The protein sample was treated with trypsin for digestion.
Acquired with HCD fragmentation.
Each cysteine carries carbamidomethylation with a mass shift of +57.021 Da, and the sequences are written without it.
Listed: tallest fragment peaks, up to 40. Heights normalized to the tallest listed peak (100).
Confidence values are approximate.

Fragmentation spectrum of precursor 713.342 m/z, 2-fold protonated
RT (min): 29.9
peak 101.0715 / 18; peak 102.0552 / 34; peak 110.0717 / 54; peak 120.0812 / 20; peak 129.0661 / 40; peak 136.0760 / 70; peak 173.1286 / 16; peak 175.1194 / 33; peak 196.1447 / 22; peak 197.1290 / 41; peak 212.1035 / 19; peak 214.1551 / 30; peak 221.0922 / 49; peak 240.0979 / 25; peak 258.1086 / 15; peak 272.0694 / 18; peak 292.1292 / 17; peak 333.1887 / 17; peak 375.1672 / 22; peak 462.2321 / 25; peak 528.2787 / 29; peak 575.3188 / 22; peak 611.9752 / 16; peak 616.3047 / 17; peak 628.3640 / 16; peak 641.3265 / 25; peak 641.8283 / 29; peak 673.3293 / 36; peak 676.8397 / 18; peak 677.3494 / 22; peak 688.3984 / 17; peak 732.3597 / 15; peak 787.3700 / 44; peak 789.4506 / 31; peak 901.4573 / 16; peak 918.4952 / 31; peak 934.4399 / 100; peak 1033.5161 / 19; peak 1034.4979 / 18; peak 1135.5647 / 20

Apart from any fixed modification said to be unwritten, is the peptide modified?
Negative.

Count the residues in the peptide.
13 residues.

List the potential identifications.
YGATVFNGPNTER
Confidence: near certain

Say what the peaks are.
- y1+, 175.1194
- y5+, 616.3047
- y6+, 673.3293
- y7+, 787.3700
- y8+, 934.4399
- y9+, 1033.5161
- b2+, 221.0922
- b3+, 292.1292
- b4-H2O+, 375.1672
- internal TVFN, 462.2321
- imm(E), 102.0552
- imm(F), 120.0812
- imm(Y), 136.0760

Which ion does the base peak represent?
m/z 934.4399 is identified as y8+, representing the last 8 residues (FNGPNTER), charge 1+.

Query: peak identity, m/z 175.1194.
m/z 175.1194 is identified as y1+, representing the last residue (R), charge 1+.

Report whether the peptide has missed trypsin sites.
No, none.

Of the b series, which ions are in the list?
b2 and b3.